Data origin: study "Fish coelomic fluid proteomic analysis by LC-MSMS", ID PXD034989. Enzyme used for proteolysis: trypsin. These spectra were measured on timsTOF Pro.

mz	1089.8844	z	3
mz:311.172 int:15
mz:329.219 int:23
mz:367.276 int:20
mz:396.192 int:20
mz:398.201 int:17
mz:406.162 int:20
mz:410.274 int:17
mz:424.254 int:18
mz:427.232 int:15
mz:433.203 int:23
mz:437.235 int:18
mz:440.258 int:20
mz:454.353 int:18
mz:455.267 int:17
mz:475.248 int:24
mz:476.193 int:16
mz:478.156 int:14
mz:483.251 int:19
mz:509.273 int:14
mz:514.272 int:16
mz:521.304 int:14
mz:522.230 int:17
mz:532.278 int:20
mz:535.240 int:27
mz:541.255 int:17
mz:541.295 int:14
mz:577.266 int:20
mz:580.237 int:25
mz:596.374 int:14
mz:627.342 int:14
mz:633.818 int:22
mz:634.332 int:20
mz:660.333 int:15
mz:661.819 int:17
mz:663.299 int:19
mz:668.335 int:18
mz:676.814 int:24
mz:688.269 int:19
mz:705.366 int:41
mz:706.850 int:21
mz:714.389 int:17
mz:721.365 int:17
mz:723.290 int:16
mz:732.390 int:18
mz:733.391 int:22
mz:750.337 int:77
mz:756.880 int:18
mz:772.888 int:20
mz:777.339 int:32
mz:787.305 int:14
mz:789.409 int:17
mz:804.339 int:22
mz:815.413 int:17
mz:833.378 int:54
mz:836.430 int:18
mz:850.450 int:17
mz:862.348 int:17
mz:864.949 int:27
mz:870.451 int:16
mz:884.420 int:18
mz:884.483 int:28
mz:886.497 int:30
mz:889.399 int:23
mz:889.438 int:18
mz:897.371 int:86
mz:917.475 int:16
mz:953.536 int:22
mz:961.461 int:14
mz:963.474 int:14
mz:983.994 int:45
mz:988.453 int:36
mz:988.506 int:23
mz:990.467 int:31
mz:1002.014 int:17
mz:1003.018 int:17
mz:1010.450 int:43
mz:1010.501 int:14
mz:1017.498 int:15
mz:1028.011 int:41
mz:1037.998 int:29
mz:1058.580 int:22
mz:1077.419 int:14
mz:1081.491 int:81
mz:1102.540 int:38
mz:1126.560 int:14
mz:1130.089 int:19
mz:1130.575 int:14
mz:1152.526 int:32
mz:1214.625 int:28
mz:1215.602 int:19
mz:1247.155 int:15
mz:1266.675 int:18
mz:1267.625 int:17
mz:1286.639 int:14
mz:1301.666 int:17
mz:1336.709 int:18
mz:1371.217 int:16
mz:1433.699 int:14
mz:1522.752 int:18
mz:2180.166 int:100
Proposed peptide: AIASTTDDNVLLSPFTVSLGLAALM[Oxidation]SGADGSTR (prob. 90%)
Modified residues: oxidation on M25 | Molecular formula: C139H231N37O51S | Matched intensity: 29% | Backbone bonds with an ion: 14 of 32 | Measured neutral mass: 3266.631 Da | Order not fixed by the main ion series: A1-D8, P14-V17, S18-L19, G20-L21, G27-A28, D29-R33
Explained peaks:
- internal PFTVS, 532.278
- y5, 535.240
- y11++, 541.255
- y14++, 661.819
- y7, 663.299
- y8, 750.337
- y9-CH4SO, 833.378
- b9, 889.399
- y9, 897.371
- y20++, 983.994
- b10, 988.453
- y10, 1010.450
- y11-CH4SO, 1017.498
- y11, 1081.491
- y12, 1152.526
- b12, 1214.625
- y25++, 1247.155
- b13, 1301.666
- y16, 1522.752